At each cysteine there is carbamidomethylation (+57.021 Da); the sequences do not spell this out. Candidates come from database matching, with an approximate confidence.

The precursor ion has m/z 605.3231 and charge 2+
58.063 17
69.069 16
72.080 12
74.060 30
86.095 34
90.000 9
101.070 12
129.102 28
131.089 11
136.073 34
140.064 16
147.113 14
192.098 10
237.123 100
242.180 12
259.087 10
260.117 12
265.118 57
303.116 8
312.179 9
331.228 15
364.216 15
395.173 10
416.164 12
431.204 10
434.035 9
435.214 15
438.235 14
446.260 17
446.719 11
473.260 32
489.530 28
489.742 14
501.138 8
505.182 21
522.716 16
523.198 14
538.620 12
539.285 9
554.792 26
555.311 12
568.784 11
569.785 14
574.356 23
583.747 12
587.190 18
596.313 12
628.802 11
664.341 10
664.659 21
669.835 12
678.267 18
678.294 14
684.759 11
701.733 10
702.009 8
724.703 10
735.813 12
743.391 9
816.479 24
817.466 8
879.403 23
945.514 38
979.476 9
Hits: {"TYEEIKDAIK": 0.99}
Mods: none
Formula: C54H88N12O19
Error: +2.3 ppm
Cleavage: one end was not made by the enzyme
Residues whose order the peaks leave open: A8-I9
Assigned peaks:
mz,ion
74.060,a1
86.095,imm. L/I
129.102,y1-H2O
136.073,imm. Y
147.113,y1
237.123,a2
265.118,b2
331.228,y3
431.204,b7-H2O²⁺
446.260,y4
473.260,y8²⁺
505.182,b4-H2O
523.198,b4
554.792,y9²⁺
574.356,y5
596.313,precursor-H2O²⁺
816.479,y7
879.403,b7
945.514,y8

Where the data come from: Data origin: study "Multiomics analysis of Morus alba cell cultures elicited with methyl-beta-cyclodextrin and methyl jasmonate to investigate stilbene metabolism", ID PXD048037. The sample analysed here came from Morus alba. Sample details: material: suspension culture cells; extract: total protein, phenol extraction, tryptic digest. Digest: trypsin. These are CID spectra acquired on 6550 iFunnel Q-TOF LC/MS.